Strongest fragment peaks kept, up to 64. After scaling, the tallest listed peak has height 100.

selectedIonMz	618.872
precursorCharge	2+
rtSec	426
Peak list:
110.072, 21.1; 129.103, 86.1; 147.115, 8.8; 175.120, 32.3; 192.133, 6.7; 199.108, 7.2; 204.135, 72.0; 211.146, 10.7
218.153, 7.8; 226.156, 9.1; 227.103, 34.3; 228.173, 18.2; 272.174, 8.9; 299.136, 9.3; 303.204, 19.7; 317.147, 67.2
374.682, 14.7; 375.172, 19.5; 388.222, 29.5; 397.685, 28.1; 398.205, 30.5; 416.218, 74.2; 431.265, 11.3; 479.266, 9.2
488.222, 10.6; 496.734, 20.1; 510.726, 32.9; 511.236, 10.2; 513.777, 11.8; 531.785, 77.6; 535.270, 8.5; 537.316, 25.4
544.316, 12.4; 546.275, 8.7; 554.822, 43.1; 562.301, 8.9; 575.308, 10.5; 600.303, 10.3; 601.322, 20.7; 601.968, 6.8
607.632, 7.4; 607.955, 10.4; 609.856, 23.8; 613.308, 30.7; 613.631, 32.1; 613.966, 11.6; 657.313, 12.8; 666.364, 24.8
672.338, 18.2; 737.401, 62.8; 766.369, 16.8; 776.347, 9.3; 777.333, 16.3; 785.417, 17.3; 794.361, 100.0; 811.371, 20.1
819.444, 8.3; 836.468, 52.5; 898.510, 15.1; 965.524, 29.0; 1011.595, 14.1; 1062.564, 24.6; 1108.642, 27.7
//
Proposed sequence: KPLILHESTAK
Estimated confidence: very high, 99%
Modifications: none
Chemical formula: C56H97N15O16
Calculated monoisotopic mass: 1235.7238 Da
Matched intensity: 23%
Taxon: Acididesulfobacillus acetoxydans
Observed mass: 1235.729 Da
Order taken from the database: E7-T9
Labelled peaks: y1 (147.115); y2 (218.153); y5 (535.270); y6 (672.338); y7 (785.417); y8 (898.510); y9 (1011.595); y10 (1108.642); y10++ (554.822); b2 (226.156); y1-H2O (129.103); y4-H2O (388.222); b10-NH3++ (537.316); p-H2O++ (609.856); imm H (110.072)
Probably mixed in: QADREGHPEVAEAYKR (3+), giving y1 (175.120); y5 (666.364); y6 (737.401); b7 (794.361); y7 (836.468); y9 (1062.564)

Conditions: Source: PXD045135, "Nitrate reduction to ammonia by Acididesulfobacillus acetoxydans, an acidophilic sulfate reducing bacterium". Sample origin: Acididesulfobacillus acetoxydans. Experimental condition: strain: DSM 29876; material: cells; medium: anoxic basal medium with glycerol and yeast extract; time: mid-exponential phase; treatment: nitrate as electron acceptor (20 mM nitrate). Peptides were produced with trypsin as the protease. For these measurements the instrument was Orbitrap Exploris 480 and fragmentation was done by HCD.